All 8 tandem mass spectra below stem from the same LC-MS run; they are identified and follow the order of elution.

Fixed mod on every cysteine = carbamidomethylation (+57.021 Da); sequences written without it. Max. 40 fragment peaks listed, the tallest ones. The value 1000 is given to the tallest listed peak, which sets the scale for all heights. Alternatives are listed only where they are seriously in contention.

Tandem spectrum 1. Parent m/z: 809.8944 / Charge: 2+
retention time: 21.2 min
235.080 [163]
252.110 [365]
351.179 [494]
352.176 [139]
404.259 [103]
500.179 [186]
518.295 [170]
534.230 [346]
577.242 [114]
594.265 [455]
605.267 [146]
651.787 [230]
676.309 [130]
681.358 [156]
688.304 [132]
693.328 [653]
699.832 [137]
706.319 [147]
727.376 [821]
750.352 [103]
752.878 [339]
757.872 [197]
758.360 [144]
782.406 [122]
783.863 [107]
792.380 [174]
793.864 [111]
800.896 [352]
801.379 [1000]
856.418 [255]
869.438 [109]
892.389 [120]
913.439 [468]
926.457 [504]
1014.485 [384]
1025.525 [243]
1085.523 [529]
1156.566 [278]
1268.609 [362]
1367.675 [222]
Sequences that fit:
#1 NHVNEVGSTYNSLGK - 0.95
Explained peaks: b2-17 at 235.080, b2 at 252.110, b3 at 351.179, y5 at 518.295, b5-17 at 577.242, b5 at 594.265, b12(2+) at 651.787, b6-17 at 676.309, y6 at 681.358, b6 at 693.328, b13-17(2+) at 699.832, b7 at 750.352, y14(2+) at 752.878, y7 at 782.406, precursor-18(2+) at 800.896, precursor-17(2+) at 801.379, y8 at 869.438, y9 at 926.457, y10 at 1025.525, y12 at 1268.609, y13 at 1367.675

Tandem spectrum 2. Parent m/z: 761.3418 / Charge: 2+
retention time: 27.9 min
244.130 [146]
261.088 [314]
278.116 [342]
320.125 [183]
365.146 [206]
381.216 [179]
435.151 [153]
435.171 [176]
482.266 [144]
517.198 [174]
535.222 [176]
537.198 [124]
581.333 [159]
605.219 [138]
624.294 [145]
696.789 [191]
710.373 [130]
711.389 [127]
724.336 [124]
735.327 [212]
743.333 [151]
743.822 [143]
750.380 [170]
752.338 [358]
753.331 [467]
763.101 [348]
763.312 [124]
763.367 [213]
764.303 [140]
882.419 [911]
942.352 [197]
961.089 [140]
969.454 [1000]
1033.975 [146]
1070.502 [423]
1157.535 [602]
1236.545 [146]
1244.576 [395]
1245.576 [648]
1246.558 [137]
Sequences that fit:
#1 YNSSTSGDEVTSFK - 0.99
Explained peaks: b2-17 at 261.088, b2 at 278.116, b3 at 365.146, y3 at 381.216, b4-17 at 435.151, y4 at 482.266, b5-18 at 535.222, y5 at 581.333, y6 at 710.373, precursor-18(2+) at 752.338, y8 at 882.419, y9 at 969.454, y10 at 1070.502, y11 at 1157.535, y12 at 1244.576

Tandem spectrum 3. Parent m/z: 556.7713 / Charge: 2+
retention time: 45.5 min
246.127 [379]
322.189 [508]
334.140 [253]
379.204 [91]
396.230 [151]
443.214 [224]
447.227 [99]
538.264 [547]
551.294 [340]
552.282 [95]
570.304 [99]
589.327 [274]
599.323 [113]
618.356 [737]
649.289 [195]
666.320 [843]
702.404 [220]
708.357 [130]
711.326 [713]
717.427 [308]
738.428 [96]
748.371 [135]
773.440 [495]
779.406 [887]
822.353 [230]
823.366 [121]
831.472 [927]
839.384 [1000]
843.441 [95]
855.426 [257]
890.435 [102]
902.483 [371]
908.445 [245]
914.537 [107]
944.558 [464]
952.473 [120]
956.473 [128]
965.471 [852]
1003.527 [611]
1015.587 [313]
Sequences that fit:
#1 FGELQTDFR - 0.99
Explained peaks: y2 at 322.189, b3 at 334.140, b4 at 447.227, y4 at 538.264, y5-17 at 649.289, y5 at 666.320, y6 at 779.406, y7-18 at 890.435, y7 at 908.445, y8 at 965.471

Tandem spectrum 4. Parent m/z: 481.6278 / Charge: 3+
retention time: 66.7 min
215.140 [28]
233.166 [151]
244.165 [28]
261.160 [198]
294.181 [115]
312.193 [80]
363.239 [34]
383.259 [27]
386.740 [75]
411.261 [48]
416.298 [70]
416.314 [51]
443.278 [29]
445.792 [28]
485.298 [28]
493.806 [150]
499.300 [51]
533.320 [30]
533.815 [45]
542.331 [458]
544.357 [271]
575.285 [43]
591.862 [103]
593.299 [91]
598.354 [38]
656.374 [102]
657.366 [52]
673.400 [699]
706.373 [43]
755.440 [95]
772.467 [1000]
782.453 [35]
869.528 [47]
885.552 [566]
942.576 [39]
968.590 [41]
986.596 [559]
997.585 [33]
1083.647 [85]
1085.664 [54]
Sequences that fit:
#1 FLVPTIVEQLKR - 0.99
Explained peaks: int. TI at 215.140, a2 at 233.166, b2 at 261.160, int. PTI-18 at 294.181, int. PTI at 312.193, y6(2+) at 386.740, int. LVPT at 411.261, y3 at 416.298, y7(2+) at 443.278, y8-17(2+) at 485.298, y8(2+) at 493.806, y9-18(2+) at 533.320, y9-17(2+) at 533.815, y9(2+) at 542.331, y4 at 544.357, y10(2+) at 591.862, y5-17 at 656.374, y5 at 673.400, y6-17 at 755.440, y6 at 772.467, y7 at 885.552, y8-18 at 968.590, y8 at 986.596, y9 at 1083.647

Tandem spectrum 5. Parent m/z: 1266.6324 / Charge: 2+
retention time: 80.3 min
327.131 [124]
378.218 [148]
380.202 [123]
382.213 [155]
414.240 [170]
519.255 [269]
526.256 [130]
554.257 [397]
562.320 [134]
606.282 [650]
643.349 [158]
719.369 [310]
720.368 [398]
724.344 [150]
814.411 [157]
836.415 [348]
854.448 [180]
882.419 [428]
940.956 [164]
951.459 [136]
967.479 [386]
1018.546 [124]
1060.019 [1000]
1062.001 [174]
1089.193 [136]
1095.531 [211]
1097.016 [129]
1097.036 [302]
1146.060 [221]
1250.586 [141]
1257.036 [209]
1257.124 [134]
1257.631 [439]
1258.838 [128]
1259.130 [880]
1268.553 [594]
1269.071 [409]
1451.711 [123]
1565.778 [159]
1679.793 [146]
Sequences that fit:
#1 QLTAPNDLNPGDTLSLYISSEQR - 0.90
Explained peaks: int. PND at 327.131, b4 at 414.240, y4 at 519.255, int. PNDLN at 554.257, y5 at 606.282, y6 at 719.369, b8-17 at 836.415, y7 at 882.419, b9 at 967.479, y19(2+) at 1060.019, y20(2+) at 1095.531, y21(2+) at 1146.060, precursor-18(2+) at 1257.631, y13-17 at 1451.711, y14 at 1565.778, y15 at 1679.793

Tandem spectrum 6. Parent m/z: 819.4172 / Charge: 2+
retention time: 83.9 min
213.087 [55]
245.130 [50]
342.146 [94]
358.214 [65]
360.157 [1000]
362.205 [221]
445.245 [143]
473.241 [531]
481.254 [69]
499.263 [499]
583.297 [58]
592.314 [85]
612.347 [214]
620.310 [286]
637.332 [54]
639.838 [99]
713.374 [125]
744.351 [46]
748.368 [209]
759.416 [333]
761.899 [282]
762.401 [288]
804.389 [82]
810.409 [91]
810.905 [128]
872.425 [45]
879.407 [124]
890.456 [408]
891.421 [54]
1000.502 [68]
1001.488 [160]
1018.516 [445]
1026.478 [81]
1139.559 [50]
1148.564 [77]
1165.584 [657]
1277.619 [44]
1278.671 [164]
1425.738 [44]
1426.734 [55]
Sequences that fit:
#1 DPFLFQMFIHSQK - 0.99
Explained peaks: b2 at 213.087, int. PF at 245.130, b3-18 at 342.146, int. PFL at 358.214, b3 at 360.157, y3 at 362.205, a4 at 445.245, b4 at 473.241, y4-18 at 481.254, y4 at 499.263, y9(2+) at 583.297, a5 at 592.314, y5 at 612.347, b5 at 620.310, y10(2+) at 639.838, y11(2+) at 713.374, b6 at 748.368, y6 at 759.416, y12(2+) at 761.899, y12(2+) isotope at 762.401, precursor-18(2+) at 810.409, precursor-17(2+) at 810.905, b7 at 879.407, y7 at 890.456, y8-18 at 1000.502, y8-17 at 1001.488, y8 at 1018.516, b8 at 1026.478, b9 at 1139.559, y9-17 at 1148.564, y9 at 1165.584, y10 at 1278.671, y11 at 1425.738, y11 isotope at 1426.734

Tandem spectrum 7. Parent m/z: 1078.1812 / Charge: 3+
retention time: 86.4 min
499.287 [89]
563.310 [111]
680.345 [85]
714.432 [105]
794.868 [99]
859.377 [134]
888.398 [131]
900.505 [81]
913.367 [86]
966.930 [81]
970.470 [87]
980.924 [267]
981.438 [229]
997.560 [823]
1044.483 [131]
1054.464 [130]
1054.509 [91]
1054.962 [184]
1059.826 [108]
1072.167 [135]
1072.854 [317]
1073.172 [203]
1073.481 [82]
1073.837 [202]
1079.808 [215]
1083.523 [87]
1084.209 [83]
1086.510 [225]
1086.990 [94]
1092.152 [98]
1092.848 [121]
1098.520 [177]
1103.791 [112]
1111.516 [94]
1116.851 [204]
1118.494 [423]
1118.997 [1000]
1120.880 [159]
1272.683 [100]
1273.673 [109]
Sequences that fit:
#1 HDYPDKPMLFTENEGWFQPWGQAVAIR - 0.90
Explained peaks: y9(2+) at 499.287, y10(2+) at 563.310, y7 at 714.432, b13(2+) at 794.868, b14(2+) at 859.377, y8 at 900.505, b16(2+) at 980.924, y9 at 997.560, b17(2+) at 1054.464, b17(2+) isotope at 1054.962, precursor-18(3+) at 1072.167, b18(2+) at 1118.494, b18(2+) isotope at 1118.997, y11 at 1272.683

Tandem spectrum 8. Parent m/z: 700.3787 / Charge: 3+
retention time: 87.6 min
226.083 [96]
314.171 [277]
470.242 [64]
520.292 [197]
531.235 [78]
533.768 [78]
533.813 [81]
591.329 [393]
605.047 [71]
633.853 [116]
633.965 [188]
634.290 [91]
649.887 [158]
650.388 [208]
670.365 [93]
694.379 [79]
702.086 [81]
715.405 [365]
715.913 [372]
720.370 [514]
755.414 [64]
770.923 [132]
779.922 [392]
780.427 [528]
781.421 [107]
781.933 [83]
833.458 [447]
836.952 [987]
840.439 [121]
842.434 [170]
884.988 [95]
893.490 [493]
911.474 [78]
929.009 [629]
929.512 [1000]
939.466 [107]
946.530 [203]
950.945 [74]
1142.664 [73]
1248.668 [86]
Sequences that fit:
#1 ELALNEMRPVLIEAMTLR - 0.90
Explained peaks: b3 at 314.171, b8-18(2+) at 470.242, y4 at 520.292, int. NEMR at 531.235, y5 at 591.329, b11(2+) at 633.853, y11(2+) at 649.887, y11(2+) isotope at 650.388, precursor-18(3+) at 694.379, y12(2+) at 715.405, y12(2+) isotope at 715.913, y6 at 720.370, y13-18(2+) at 770.923, y13(2+) at 779.922, y13(2+) isotope at 780.427, b14-18(2+) at 781.421, y7 at 833.458, y14(2+) at 836.952, y15(2+) at 893.490, y16(2+) at 929.009, y8-17 at 929.512, b8-18 at 939.466, y8 at 946.530, y10 at 1142.664, b11-18 at 1248.668

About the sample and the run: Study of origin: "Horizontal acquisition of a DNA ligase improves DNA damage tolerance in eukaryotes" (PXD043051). Derived from Adineta vaga. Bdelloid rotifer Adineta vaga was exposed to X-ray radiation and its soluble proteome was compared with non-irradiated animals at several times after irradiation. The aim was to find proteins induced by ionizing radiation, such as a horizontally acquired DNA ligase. Recorded for this sample: material: whole animal soluble protein extract. Digestion was done with trypsin. Instrument used: timsTOF Pro.